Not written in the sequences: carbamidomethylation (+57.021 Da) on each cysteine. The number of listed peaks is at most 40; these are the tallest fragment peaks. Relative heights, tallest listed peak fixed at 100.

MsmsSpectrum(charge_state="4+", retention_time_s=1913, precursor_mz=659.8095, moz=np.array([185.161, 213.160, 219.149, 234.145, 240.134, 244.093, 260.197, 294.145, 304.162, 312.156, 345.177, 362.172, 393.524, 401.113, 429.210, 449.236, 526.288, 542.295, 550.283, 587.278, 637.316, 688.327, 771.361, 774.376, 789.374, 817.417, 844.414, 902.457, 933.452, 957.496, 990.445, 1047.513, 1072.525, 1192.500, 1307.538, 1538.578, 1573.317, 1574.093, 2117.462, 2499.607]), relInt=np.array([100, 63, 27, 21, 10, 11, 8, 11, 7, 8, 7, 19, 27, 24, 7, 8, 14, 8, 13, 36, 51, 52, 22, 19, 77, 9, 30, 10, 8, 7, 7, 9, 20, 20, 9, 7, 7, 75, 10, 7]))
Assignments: 234.145 y2 +SK, 449.236 y4 +SQ, 550.283 y5 +T, 637.316 y6 +S, 774.376 y7 +H, 990.445 y9 +DT, 1192.500 y11 +SD, 1307.538 y12 +D, 213.160 b2 +VL, 345.177 y3-NH3, 429.210 y8-H2O 2+
Top hit: VLLGQKDQFDANDSDDTHSTSQSK (confidence 0.90)
Modifications: none
Chemical formula: C108H170N32O45
Matched intensity: 25%
Neutral mass: 2635.209 Da

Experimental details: The material is from Schistosoma mansoni. Sample details: material: esophageal fragment; time: adult, 45 days after mouse infection. Protein cleavage by trypsin.